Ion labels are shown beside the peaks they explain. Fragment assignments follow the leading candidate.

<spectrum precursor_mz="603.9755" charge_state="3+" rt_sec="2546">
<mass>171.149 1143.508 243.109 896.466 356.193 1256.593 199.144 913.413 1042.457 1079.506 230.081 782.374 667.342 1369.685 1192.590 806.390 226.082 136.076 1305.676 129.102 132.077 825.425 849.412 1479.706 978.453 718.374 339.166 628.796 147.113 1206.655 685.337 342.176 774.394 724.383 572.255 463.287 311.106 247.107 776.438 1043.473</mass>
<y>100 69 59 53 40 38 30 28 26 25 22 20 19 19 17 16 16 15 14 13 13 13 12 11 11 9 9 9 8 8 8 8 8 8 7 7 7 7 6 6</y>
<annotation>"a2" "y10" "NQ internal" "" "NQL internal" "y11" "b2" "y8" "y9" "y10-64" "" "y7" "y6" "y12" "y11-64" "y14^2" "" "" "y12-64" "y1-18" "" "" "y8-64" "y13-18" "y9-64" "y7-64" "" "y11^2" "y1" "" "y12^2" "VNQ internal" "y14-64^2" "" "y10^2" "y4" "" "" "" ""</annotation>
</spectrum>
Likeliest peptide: VVNQLLTEMDGM(+15.99)TSKK (very strong, 99%)
Modifications: oxidation on M12 | Chemical formula: C75H132N20O27S2 | Calculated mass: 1808.9012 Da | Intensity explained: 78% | Backbone bonds with an ion: 10 of 15 | Species: Sordaria macrospora

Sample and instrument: Source species: Sordaria macrospora. Recorded for this sample: strain: R19027 (wild type); genotype: wild type; genome: PRJNA391581; material: mycelium; time: 7 days; medium: BMM liquid medium; method: trypsin digestion, pH 8. For digestion, trypsin was used.